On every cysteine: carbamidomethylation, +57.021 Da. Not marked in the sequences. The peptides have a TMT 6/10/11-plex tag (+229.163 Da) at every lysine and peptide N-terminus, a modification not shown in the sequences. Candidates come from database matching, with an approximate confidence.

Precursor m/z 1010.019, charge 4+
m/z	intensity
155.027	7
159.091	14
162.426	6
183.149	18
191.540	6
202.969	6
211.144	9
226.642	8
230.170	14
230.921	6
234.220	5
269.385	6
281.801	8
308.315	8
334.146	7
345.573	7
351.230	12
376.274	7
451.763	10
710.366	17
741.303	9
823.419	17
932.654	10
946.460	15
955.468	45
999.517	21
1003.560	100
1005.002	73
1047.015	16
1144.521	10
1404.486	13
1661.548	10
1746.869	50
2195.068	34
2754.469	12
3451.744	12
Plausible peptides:
1. GQYRPSDLLCPETYVWVPIEQCLPSLENSK - good
PTMs: only the fixed ones | Molecular formula: C175[13C]8H284N42[15N]2O54S2 | Matched intensity: 66% | Bond coverage: 8 of 29 | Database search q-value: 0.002 | Species: Homo sapiens | Measured neutral mass: 4036.047 Da | Residues the ladder does not order: G1-C10, P11-E12, V17-L23, P24-S29
Marked peaks:
- 159.091: imm(W)
- 183.149: int. PI-28
- 211.144: int. PI
- 230.170: intact tag
- 376.274: y1
- 710.366: b10(2+)
- 823.419: b12(2+)
- 946.460: b14-18(2+)
- 955.468: b14(2+)
- 1003.560: y7
- 1005.002: b15(2+)
- 1746.869: b13
- 2195.068: b16

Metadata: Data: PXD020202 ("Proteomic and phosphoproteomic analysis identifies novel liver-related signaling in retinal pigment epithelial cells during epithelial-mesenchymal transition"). Sample: Homo sapiens. Sample conditions: strain: hiPSC-derived retinal pigment epithelium (from IMR-90 fibroblast iPSCs); material: cells. Proteins were cut into peptides with trypsin. Data acquired on Q Exactive. Charge deconvolution was applied to those fragments whose charge was readable.